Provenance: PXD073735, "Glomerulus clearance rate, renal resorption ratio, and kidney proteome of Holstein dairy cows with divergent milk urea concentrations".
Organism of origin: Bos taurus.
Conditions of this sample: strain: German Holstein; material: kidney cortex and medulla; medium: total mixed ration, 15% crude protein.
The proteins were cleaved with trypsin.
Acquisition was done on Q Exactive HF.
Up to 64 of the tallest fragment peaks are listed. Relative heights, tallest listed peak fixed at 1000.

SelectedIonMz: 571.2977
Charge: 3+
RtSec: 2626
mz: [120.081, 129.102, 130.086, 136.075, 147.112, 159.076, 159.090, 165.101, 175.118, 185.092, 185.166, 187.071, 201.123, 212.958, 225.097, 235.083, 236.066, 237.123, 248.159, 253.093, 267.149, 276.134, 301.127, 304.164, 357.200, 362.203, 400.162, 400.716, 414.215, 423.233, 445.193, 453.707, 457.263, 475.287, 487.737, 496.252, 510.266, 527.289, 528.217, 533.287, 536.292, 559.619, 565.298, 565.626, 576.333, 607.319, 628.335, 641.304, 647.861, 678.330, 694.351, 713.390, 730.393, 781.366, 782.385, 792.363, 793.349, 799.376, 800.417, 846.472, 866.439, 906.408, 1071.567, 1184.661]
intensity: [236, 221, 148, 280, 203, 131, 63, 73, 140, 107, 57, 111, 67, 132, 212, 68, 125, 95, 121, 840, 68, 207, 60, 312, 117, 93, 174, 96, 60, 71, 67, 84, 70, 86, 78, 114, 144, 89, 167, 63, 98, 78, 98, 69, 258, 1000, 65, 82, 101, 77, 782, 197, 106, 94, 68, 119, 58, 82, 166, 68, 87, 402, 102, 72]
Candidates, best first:
  DHFQLGTLSHTLNTK [high]
Mods: none; Theoretical neutral mass: 1710.8689 Da; Precursor mass error: +1.4 ppm; Intensity explained: 49%; Backbone bonds with an ion: 12 of 14; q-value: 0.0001; Protein: AP-3 complex subunit beta-1 (AP3B1, Q32PG1); Residues: 615-629; Order taken from the database: D1-H2, G6-T7
Peaks accounted for: 147.11 y1 +K | 248.16 y2 +T | 362.20 y3 +N | 475.29 y4 +L | 576.33 y5 +T | 713.39 y6 +H | 357.20 y6^2+ | 800.42 y7 +S | 400.72 y7^2+ | 457.26 y8^2+ +L | 1071.57 y10 +GT | 536.29 y10^2+ | 1184.66 y11 +L | 730.39 y13^2+ +FQ | 253.09 b2 +DH | 400.16 b3 +F | 528.22 b4 +Q | 641.30 b5 +L | 799.38 b7 +GT | 129.10 y1-H2O | 130.09 y1-NH3 | 527.29 y10-H2O^2+ | 647.86 y12-H2O^2+ | 235.08 b2-H2O | 781.37 b7-H2O | 225.10 a2 | 565.30 parent-H2O^3+ | 565.63 parent-NH3^3+ | 159.08 int(GT) | 201.12 int(LS) | 276.13 int(FQ) | 120.08 immonium F
Likely also present: YTYHINNISPSFTR, 3+, precursor 571.62. Ions: 175.12 y1 | 423.23 y3 | 510.27 y4 | 607.32 y5 | 694.35 y6 | 792.36 b6 | 906.41 b7